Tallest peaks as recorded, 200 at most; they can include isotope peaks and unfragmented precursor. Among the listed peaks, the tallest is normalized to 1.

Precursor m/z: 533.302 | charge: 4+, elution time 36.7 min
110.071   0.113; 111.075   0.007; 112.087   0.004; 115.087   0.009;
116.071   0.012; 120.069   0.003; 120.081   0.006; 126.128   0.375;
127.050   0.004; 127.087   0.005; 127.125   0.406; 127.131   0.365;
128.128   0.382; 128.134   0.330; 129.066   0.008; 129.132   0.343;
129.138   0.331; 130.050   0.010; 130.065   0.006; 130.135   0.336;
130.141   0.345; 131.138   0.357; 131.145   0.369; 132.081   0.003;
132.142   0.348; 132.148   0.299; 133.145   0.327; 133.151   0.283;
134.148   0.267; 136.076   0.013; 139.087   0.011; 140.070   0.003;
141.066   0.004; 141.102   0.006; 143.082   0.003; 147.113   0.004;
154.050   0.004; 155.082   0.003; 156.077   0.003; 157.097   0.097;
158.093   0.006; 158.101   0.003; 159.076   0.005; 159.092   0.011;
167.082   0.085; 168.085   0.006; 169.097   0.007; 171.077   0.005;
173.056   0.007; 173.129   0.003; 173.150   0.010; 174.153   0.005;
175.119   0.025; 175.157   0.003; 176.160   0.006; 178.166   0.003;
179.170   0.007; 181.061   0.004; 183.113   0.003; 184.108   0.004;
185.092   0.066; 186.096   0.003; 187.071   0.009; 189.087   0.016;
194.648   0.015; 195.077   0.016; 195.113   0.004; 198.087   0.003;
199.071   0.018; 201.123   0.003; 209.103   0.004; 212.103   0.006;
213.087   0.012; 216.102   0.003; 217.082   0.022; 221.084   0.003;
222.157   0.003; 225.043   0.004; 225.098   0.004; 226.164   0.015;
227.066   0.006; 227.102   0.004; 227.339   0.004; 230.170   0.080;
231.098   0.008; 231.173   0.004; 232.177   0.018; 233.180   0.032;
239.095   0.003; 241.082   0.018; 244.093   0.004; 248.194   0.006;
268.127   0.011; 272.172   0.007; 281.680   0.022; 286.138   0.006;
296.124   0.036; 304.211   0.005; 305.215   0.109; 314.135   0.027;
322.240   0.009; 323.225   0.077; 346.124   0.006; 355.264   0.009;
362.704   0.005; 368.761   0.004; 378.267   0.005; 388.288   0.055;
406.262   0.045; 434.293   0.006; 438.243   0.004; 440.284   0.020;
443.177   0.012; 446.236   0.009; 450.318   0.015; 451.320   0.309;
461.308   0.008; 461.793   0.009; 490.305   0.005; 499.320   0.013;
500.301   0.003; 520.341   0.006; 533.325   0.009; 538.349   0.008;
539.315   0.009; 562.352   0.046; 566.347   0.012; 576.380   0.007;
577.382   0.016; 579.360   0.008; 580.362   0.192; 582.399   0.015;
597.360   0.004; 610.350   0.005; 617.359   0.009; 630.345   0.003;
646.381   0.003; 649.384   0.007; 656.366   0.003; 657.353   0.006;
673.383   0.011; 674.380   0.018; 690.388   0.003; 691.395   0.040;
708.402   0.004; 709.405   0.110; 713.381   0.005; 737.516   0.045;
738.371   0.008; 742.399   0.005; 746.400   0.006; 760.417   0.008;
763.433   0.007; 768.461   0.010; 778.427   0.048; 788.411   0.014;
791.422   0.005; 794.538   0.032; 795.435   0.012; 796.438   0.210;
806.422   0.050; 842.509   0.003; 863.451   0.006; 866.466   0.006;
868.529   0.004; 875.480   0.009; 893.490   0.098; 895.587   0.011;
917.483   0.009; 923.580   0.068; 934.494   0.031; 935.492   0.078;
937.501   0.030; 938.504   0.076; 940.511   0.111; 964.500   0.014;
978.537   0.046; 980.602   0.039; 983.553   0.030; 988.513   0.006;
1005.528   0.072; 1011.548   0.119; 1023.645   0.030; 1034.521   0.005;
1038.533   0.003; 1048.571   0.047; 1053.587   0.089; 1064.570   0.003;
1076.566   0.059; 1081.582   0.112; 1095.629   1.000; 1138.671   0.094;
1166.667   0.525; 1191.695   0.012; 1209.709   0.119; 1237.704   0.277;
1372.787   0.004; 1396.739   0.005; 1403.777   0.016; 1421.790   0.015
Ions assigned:
451.320 → y_1 +K[TMTpro]
226.164 → y_1++
580.362 → y_2 +E
709.405 → y_3 +E
796.438 → y_4 +S
893.490 → y_5 +P
737.516 → b_1 +[TMTpro]-K[TMTpro]
794.538 → b_2 +G
923.580 → b_3 +E
980.602 → b_4 +G
1095.629 → b_5 +D
1166.667 → b_6 +A
1237.704 → b_7 +A
1421.790 → b_9 +PS
434.293 → y_1-NH3
562.352 → y_2-H2O
281.680 → y_2-H2O++
691.395 → y_3-H2O
778.427 → y_4-H2O
875.480 → y_5-H2O
438.243 → y_5-H2O++
539.315 → b_5-H2O++
610.350 → b_7-H2O++
1403.777 → b_9-H2O
895.587 → a_3
1138.671 → a_6
1209.709 → a_7
115.087 → internal AA-CO
141.102 → internal AP-CO
143.082 → internal AA
157.097 → internal PS-CO
159.076 → internal GE-CO
167.082 → internal PS-H2O
169.097 → internal AP
173.056 → internal GD
185.092 → internal PS
187.071 → internal GE
189.087 → internal SE-CO
199.071 → internal SE-H2O
217.082 → internal SE
244.093 → internal GEG
296.124 → internal PSE-H2O
314.135 → internal PSE
346.124 → internal SEE
443.177 → internal PSEE
305.215 → intact tag
126.128 → tag reporter
127.125 → tag reporter
127.131 → tag reporter
128.128 → tag reporter
128.134 → tag reporter
129.132 → tag reporter
129.138 → tag reporter
130.135 → tag reporter
130.141 → tag reporter
131.138 → tag reporter
131.145 → tag reporter
132.142 → tag reporter
132.148 → tag reporter
133.145 → tag reporter
133.151 → tag reporter
134.148 → tag reporter
158.101 → internal PS-CO isotope
168.085 → internal PS-H2O isotope
186.096 → internal PS isotope
Ranked matches:
1) [TMTpro]-K[TMTpro]GEGDAAPSEEK[TMTpro] (99%)
Explained intensity: 81%; Source protein: Neuromodulin (Gap43, P07936); Species: Rattus norvegicus; Measured neutral mass: 2129.179 Da; Order not shown by the fragments: none

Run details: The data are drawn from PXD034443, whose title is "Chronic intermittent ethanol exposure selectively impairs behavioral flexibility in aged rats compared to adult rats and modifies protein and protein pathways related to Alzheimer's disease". The sample was obtained from Rattus norvegicus. Sample details: material: hippocampus; time: young adult (8 weeks old at start); tmt mix: ethanol gavage and water gavage rats; fraction: 1. Digestion enzyme: trypsin. Source instrument: Q Exactive HF.